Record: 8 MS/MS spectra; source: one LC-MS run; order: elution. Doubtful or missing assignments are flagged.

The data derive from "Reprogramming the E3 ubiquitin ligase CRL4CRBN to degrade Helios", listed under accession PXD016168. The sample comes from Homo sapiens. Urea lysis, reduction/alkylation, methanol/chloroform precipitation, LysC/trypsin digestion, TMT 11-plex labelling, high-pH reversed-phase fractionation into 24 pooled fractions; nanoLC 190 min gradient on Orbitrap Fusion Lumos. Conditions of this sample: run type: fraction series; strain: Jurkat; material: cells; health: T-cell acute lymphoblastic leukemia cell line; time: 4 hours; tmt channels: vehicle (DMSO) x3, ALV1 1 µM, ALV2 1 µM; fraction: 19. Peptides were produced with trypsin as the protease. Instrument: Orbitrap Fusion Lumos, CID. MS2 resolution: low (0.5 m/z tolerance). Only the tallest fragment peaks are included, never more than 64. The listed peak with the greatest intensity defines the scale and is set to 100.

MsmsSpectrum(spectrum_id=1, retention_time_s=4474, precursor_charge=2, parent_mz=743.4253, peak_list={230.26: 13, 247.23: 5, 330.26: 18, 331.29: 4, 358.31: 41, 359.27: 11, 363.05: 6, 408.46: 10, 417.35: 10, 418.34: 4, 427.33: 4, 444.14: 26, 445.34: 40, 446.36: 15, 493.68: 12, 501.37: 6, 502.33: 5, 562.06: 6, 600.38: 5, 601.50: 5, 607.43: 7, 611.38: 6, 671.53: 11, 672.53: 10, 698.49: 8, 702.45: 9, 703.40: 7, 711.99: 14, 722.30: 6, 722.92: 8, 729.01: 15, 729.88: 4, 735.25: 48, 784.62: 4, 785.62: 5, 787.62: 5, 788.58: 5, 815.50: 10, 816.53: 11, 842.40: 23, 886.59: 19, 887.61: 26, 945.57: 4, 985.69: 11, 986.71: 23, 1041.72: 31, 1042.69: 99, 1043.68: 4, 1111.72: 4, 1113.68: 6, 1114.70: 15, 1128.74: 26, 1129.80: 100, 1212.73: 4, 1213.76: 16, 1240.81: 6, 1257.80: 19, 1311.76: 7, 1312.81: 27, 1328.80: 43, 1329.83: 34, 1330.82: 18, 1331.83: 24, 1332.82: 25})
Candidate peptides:
* (+229.16)-QSPC(+57.02)IAVQVVR (prob. 99%)
Share of listed intensity explained: 28%
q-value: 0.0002
Organism: Homo sapiens
Order not shown by the fragments: P3-C4
Marked peaks: {"y4": 501.37, "y5": 600.38, "y6": 671.53, "y7": 784.62, "y9": 1041.72, "y10": 1128.74, "b1": 358.31, "b2": 445.34, "b4": 702.45, "b5": 815.50, "b6": 886.59, "b7": 985.69, "b8": 1113.68, "b9": 1212.73, "b10": 1311.76, "y10-NH3": 1111.72, "b2-H2O": 427.33, "a1": 330.26, "a2": 417.35, "a5": 787.62, "b1 13C": 359.27, "b2 13C": 446.36}

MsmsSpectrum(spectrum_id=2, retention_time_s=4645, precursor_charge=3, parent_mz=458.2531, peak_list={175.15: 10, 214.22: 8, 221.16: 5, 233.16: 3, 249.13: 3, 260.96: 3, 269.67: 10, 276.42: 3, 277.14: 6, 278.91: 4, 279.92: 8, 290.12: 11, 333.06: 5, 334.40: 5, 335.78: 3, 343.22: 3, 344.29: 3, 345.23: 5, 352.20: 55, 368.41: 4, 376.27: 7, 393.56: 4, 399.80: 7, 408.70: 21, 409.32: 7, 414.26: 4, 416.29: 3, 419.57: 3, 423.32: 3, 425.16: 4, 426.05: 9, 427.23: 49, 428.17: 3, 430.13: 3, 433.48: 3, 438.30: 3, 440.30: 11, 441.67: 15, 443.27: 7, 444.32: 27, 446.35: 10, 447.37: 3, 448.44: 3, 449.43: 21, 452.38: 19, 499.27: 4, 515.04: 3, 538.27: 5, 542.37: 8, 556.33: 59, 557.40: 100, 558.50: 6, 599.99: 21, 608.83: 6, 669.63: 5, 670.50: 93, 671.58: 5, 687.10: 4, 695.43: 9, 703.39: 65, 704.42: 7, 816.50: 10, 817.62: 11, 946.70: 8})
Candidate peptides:
* (+229.16)-DVLLFEHDR (prob. 99%)
Share of listed intensity explained: 75%
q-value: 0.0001
Organism: Homo sapiens
Order not shown by the fragments: none
Marked peaks: {"y1": 175.15, "y2": 290.12, "y3": 427.23, "y3^2": 214.22, "y4": 556.33, "y5": 703.39, "y5^2": 352.20, "y6": 816.50, "y6^2": 408.70, "b1": 345.23, "b2": 444.32, "b3": 557.40, "b4": 670.50, "b4^2": 335.78, "b5": 817.62, "b6": 946.70, "b7^2": 542.37, "b8^2": 599.99, "y4-H2O": 538.27, "y4-H2O^2": 269.67, "a2": 416.29, "prec-H2O^3": 452.38, "y3 13C": 428.17, "b3 13C": 558.50, "b4 13C": 671.58, "y5 13C": 704.42}

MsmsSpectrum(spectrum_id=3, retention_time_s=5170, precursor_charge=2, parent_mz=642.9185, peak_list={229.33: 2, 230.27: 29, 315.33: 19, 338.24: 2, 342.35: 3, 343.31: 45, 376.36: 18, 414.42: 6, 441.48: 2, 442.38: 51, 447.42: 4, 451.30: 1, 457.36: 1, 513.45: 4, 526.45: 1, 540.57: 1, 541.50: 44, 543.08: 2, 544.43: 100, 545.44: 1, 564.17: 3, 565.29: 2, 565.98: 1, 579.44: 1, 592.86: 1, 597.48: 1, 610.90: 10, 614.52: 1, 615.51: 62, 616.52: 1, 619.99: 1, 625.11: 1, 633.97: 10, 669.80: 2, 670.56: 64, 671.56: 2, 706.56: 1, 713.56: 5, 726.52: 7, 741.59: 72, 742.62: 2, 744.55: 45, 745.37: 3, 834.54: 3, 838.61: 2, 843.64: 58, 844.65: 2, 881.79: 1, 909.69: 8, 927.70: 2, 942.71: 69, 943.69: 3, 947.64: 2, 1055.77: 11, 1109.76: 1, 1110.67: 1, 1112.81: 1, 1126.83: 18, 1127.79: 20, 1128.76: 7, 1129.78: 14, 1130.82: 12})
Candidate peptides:
* (+229.16)-IVVEAPAK(+229.16) (prob. 99%)
Share of listed intensity explained: 81%
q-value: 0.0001
Organism: Homo sapiens
Order not shown by the fragments: none
Marked peaks: {"y1": 376.36, "y2": 447.42, "y3": 544.43, "y4": 615.51, "y5": 744.55, "y6": 843.64, "y7": 942.71, "b1": 343.31, "b2": 442.38, "b3": 541.50, "b4": 670.56, "b5": 741.59, "b6": 838.61, "b7": 909.69, "y5-H2O": 726.52, "a1": 315.33, "a2": 414.42, "a3": 513.45, "a5": 713.56, "prec-H2O^2": 633.97, "y3 13C": 545.44, "y4 13C": 616.52, "b4 13C": 671.56, "b5 13C": 742.62, "y5 13C": 745.37, "y6 13C": 844.65, "y7 13C": 943.69}

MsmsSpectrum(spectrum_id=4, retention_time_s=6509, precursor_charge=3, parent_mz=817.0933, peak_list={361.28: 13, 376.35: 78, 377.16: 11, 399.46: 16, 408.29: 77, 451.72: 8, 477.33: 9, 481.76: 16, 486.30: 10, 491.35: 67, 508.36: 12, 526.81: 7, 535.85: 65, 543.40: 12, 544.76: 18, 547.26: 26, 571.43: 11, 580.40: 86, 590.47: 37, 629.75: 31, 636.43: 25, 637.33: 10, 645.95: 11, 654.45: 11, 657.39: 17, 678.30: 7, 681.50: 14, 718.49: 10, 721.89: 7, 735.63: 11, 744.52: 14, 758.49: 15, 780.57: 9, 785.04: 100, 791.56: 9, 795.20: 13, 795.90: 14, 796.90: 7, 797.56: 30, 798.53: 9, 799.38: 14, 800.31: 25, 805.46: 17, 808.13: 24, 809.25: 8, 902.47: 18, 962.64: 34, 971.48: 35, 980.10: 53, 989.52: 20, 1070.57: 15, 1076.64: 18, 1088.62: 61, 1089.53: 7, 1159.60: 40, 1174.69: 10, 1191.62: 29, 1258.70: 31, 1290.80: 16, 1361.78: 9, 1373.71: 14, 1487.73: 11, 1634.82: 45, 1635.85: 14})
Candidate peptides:
* (+229.16)-SPENTGSSVAVDNFPQVDK(+229.16) (prob. 99%)
Share of listed intensity explained: 71%
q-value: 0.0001
Organism: Homo sapiens
Order not shown by the fragments: S1-E3, G6-S7, F14-P15
Marked peaks: {"y1": 376.35, "y2": 491.35, "y3": 590.47, "y4": 718.49, "y6": 962.64, "y6^2": 481.76, "y7": 1076.64, "y8": 1191.62, "y9": 1290.80, "y9^2": 645.95, "y10": 1361.78, "y10^2": 681.50, "b3": 543.40, "b4": 657.39, "b5": 758.49, "b7": 902.47, "b7^2": 451.72, "b8": 989.52, "b9": 1088.62, "b9^2": 544.76, "b10": 1159.60, "b10^2": 580.40, "b11": 1258.70, "b11^2": 629.75, "b12": 1373.71, "b13": 1487.73, "b13^2": 744.52, "b17^2": 980.10, "y5-H2O": 797.56, "y8-NH3": 1174.69, "y11-H2O^2": 721.89, "b9-H2O": 1070.57, "b9-H2O^2": 535.85, "b10-H2O^2": 571.43, "b12-H2O^2": 678.30, "b13-H2O^2": 735.63, "y5^2 or b6^2": 408.29, "b14 or y13": 1634.82, "y1 13C": 377.16, "b9 13C": 1089.53}

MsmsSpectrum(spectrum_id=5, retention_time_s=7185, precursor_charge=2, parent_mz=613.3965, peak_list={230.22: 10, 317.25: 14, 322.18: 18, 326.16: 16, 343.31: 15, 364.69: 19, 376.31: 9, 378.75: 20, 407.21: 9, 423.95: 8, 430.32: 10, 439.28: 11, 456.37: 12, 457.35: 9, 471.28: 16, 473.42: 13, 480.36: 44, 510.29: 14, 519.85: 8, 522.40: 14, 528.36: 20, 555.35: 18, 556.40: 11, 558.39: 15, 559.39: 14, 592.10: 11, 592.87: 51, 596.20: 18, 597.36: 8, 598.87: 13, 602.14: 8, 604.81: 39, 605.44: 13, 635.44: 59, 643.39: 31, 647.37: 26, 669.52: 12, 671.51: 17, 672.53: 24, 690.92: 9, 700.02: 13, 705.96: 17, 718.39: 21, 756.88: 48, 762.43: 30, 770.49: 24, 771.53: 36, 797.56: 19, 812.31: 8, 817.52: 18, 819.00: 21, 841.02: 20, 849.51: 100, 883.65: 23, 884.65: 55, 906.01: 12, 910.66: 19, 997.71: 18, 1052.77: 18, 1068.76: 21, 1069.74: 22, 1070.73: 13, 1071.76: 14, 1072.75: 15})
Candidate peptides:
* (+229.16)-SLQIVLPAR (prob. 90%)
Share of listed intensity explained: 15%
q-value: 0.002
Organism: Homo sapiens
Order not shown by the fragments: P7-R9
Marked peaks: {"y3": 343.31, "y4": 456.37, "y5": 555.35, "b1": 317.25, "b2": 430.32, "b3": 558.39, "b4": 671.51, "b5": 770.49, "b6": 883.65, "y4-NH3": 439.28, "prec-H2O^2": 604.81}

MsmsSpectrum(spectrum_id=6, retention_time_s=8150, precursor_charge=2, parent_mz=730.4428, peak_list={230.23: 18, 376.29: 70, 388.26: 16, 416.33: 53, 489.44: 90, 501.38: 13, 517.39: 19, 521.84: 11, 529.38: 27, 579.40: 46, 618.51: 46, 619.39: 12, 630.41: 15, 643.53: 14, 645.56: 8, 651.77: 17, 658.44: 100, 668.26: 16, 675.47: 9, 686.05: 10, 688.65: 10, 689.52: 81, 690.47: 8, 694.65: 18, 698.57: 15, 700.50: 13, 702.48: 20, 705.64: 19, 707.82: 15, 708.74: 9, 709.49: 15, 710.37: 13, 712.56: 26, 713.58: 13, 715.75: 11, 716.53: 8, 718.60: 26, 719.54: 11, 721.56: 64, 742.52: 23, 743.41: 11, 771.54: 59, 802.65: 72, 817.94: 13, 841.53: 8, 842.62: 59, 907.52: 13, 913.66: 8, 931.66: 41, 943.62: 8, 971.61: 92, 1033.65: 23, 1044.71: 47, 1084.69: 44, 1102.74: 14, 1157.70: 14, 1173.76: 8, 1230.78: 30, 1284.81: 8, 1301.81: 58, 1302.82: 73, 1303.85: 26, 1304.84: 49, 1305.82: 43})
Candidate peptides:
* (+229.16)-GELELAELK(+229.16) (prob. 99%)
Share of listed intensity explained: 56%
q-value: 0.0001
Organism: Homo sapiens
Order not shown by the fragments: none
Marked peaks: {"y1": 376.29, "y2": 489.44, "y3": 618.51, "y4": 689.52, "y5": 802.65, "y6": 931.66, "y7": 1044.71, "y8": 1173.76, "b2": 416.33, "b3": 529.38, "b4": 658.44, "b5": 771.54, "b6": 842.62, "b7": 971.61, "b8": 1084.69, "y6-H2O": 913.66, "a2": 388.26, "a3": 501.38, "a4": 630.41, "a7": 943.62, "prec-H2O^2": 721.56, "y3 13C": 619.39, "y4 13C": 690.47}

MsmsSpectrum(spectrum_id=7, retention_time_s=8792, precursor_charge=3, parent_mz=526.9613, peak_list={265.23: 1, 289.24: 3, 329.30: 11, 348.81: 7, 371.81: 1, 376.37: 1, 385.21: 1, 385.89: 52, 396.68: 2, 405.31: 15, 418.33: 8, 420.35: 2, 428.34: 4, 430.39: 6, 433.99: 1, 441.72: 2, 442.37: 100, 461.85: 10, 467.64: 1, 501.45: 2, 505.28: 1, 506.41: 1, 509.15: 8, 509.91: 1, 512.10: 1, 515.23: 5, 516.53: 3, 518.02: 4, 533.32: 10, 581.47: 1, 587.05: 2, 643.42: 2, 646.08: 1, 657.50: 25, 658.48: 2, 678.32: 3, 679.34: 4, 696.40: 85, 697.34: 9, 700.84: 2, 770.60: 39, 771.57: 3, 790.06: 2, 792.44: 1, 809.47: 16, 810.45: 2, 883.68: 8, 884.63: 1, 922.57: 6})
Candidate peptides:
* (+229.16)-SLVQIIYDENR (prob. 60%)
* (+229.16)-SIVQIIYDENR (prob. 40%)
Marked peaks under the best match: {"y2": 289.24, "y3": 418.33, "y4": 533.32, "y5": 696.40, "y5^2": 348.81, "y6": 809.47, "y6^2": 405.31, "y7": 922.57, "y7^2": 461.85, "b2": 430.39, "b4": 657.50, "b4^2": 329.30, "b5": 770.60, "b5^2": 385.89, "b6": 883.68, "b6^2": 442.37, "y5-NH3": 679.34, "a3": 501.45, "b4 13C": 658.48, "y5 13C": 697.34, "b5 13C": 771.57, "y6 13C": 810.45, "b6 13C": 884.63}

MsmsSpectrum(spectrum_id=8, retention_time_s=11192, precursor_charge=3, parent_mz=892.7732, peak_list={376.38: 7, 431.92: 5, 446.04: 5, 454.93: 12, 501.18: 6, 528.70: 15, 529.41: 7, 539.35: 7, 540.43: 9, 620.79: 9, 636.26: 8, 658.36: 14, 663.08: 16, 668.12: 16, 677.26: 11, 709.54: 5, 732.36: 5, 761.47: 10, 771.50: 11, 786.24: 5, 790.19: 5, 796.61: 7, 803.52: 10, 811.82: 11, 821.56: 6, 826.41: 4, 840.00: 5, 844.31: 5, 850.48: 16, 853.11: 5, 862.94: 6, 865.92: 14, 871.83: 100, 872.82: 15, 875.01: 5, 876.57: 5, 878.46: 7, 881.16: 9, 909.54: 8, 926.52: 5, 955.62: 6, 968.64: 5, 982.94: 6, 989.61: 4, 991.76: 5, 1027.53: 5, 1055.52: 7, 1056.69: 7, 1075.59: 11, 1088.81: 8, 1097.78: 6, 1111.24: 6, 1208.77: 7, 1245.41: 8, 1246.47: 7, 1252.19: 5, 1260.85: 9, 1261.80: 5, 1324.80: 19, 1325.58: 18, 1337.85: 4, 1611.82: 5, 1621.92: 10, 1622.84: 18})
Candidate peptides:
* (+229.16)-LADELHM(+15.99)PSLPEM(+15.99)MFGDNVLR (prob. 60%)
* (+229.16)-LADELHM(+15.99)PSLPEMM(+15.99)FGDNVLR (prob. 40%)
Organism: Homo sapiens
Marked peaks under the best match: {"y11": 1324.80, "y11^2": 663.08, "y14": 1621.92, "y14^2": 811.82, "y16^3": 636.26, "b3": 529.41, "b4": 658.36, "b5": 771.50, "b6^2": 454.93, "b7": 1055.52, "b7^2": 528.70, "b9^2": 620.79, "b10^2": 677.26, "b12^2": 790.19, "b17^2": 1088.81, "y7-NH3": 803.52, "b10-H2O^2 or y17-H2O^3": 668.12}